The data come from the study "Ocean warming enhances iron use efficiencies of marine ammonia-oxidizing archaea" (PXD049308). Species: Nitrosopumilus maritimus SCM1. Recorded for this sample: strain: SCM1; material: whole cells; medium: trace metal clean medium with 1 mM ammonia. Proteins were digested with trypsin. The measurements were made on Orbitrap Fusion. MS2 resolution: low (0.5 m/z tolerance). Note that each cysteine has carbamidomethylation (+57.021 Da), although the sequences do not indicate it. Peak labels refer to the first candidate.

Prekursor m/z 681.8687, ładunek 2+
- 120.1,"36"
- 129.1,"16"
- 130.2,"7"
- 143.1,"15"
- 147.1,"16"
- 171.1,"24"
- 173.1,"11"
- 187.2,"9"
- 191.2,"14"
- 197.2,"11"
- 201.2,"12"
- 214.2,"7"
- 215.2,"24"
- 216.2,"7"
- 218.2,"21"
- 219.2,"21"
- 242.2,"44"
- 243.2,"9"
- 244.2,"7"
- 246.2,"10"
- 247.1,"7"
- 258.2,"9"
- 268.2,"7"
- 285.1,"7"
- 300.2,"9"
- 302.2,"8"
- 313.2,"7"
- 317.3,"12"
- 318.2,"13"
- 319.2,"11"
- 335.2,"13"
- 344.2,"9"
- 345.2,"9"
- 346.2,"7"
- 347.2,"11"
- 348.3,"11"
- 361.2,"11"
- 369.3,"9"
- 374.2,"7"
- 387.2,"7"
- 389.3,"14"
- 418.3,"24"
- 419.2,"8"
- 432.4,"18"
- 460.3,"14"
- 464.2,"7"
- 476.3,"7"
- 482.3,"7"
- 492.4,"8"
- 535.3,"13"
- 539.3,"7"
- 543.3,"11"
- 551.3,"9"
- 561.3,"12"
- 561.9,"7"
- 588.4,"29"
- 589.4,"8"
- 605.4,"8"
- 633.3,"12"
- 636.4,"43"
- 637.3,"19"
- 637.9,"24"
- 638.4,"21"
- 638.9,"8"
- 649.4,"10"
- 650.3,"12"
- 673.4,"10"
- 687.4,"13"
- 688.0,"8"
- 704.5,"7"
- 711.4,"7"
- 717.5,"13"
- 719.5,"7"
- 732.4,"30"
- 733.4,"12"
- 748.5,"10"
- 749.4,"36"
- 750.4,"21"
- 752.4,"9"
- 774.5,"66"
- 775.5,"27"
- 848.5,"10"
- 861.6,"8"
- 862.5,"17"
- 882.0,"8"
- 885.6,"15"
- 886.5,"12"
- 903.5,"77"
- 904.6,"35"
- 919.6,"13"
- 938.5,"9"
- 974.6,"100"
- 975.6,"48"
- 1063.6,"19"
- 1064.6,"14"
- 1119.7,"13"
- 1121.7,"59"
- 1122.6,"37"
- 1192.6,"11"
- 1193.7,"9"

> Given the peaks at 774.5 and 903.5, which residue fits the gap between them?
The two peaks differ by 129.0; this matches glutamate (E), residue mass 129.0.

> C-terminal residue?
K = lysine.

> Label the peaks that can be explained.
m/z 120.1: F immonium
m/z 129.1: b2
m/z 147.1: y1
m/z 201.2: y2-NH3
m/z 214.2: a3
m/z 218.2: y2
m/z 242.2: b3
m/z 317.3: y3
m/z 361.2: a4
m/z 389.3: b4
m/z 418.3: y4
m/z 419.2: y4 isotope
m/z 432.4: a5
m/z 460.3: b5
m/z 561.3: a6 or y11++
m/z 588.4: y6
m/z 589.4: b6
m/z 717.5: y7
m/z 774.5: y8
m/z 885.6: y9-H2O
m/z 903.5: y9
m/z 904.6: y9 isotope
m/z 974.6: y10
m/z 975.6: y10 isotope
m/z 1121.7: y11
m/z 1122.6: y11 isotope

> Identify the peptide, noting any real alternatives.
AGIFAEGEGITVAK [very high]